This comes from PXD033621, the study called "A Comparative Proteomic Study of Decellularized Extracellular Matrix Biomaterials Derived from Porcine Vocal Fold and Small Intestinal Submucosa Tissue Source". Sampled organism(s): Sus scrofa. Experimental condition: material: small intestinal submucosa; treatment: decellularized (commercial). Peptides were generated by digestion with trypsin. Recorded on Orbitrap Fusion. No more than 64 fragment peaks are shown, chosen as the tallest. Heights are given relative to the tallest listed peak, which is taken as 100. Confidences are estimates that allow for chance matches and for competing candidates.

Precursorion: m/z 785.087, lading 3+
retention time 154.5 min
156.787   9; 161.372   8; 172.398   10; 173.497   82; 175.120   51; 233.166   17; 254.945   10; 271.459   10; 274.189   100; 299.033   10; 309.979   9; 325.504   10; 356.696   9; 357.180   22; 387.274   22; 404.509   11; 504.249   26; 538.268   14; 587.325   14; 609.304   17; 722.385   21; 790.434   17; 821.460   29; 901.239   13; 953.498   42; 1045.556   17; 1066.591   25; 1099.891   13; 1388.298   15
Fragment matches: y1 at 175.120, a2 at 233.166, y2 at 274.189, y3 at 387.274, y4 at 538.268, internal PAGYVV at 587.325, y5 at 609.304, y6 at 722.385, y7 at 821.460, b10 at 1045.556
Match: IFPLTLGSSEPAGYVVIAC[Trioxidation]LVR, low
Observed mass: 2352.239 Da